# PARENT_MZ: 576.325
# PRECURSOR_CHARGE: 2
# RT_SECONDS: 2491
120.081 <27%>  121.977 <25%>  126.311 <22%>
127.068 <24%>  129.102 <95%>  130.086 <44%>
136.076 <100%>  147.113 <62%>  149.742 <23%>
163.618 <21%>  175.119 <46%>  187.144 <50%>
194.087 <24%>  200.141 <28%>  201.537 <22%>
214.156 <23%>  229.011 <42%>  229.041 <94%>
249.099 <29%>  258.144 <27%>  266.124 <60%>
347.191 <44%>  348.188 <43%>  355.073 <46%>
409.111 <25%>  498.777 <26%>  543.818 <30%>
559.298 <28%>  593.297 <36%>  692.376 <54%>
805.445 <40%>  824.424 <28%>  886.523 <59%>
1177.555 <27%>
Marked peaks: y1 +K 147.113 | y3 +AE 347.191 | y8 886.523 | b2 +HQ 266.124 | b5 +LDV 593.297 | b6 +V 692.376 | b7 +I 805.445 | y1-H2O 129.102 | y1-NH3 130.086 | y2-H2O 258.144 | b2-NH3 249.099
Best candidate: HQLDVVIAEK (prob. 99%)
Mods: none
Protein match: A-kinase anchor protein 9 (AKAP9, Q99996)
Location: 2386-2395
Order not shown by the fragments: H1-Q2, L3-V5, A8-E9

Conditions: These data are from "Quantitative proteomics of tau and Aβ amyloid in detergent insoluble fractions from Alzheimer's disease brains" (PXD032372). The sample was taken from Homo sapiens. Digestion of the proteins employed trypsin. Precursors were fragmented using HCD; instrument: Orbitrap Eclipse.